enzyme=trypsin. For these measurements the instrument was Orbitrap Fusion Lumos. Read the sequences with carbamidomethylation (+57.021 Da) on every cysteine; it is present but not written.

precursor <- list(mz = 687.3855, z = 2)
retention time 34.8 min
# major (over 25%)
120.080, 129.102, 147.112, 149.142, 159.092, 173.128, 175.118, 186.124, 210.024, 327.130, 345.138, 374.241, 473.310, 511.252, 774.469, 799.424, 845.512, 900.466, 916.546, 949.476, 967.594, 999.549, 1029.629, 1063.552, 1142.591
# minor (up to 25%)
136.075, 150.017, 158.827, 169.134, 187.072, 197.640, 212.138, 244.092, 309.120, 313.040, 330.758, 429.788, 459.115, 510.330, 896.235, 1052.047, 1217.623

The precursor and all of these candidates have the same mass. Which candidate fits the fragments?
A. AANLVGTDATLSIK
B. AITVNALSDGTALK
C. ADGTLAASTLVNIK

The peptide is ADGTLAASTLVNIK (C). Number of matched b and y ions: 1 for A, 1 for B and 10 for C.

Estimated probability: 0.99
Ions assigned: y1-H2O (129.102), y1 (147.112), b2 (187.072), b3 (244.092), b4-H2O (327.130), b4 (345.138), y3 (374.241), y4 (473.310), b6-H2O (511.252), y7 (774.469), y8 (845.512), y9 (916.546), y10 (1029.629)